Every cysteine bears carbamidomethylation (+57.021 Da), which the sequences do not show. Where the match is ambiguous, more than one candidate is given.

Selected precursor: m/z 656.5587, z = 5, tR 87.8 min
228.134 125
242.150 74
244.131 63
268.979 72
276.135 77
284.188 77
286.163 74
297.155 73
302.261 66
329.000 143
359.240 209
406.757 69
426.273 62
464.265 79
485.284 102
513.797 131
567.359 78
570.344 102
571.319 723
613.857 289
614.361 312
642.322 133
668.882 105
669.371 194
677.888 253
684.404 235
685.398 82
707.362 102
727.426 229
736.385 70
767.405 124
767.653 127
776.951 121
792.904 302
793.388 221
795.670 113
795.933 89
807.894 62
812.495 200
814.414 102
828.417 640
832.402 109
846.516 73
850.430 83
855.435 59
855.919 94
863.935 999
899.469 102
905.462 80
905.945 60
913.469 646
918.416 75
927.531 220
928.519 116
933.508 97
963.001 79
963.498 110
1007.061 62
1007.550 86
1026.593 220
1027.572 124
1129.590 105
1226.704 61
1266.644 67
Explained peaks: 228.134 = int(VQ); 242.150 = int(AAV); 244.131 = int(DK); 276.135 = int(FQ); 286.163 = y5++; 359.240 = y3; 406.757 = y7++; 464.265 = y8++; 485.284 = y13+++; 513.797 = y9++; 570.344 = y10++; 571.319 = y5; 613.857 = y11++; 614.361 = y11++ isotope; 668.882 = y12-H2O++; 669.371 = y12-NH3++; 677.888 = y12++; 684.404 = y6; 707.362 = b12++; 727.426 = y13++; 776.951 = y14++; 792.904 = b14++; 812.495 = y7; 828.417 = b15++; 855.435 = b16-NH3++; 863.935 = b16++; 913.469 = b17++; 927.531 = y8; 963.001 = b18++; 963.498 = b18++ isotope; 1007.061 = y19++; 1026.593 = y9; 1129.590 = b10; 1226.704 = y11; 1266.644 = b11
Peptide: VLELRGDAFQHFGNAAVVQSIVDKLPDIAR
ID confidence: 0.99
Close rivals: none found
Mods: none
Theoretical neutral mass: 3277.7571 Da
Precursor neutral mass: 3277.757 Da

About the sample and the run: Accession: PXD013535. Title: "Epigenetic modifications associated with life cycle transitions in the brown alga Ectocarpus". Source species: Ectocarpus siliculosus. The sample: strain: Ec32; material: histones from isolated nuclei; extract: acid-extracted histones, SDS-PAGE gel band, protease digest. Proteins were digested with trypsin. Acquired on Q Exactive HF-X with HCD.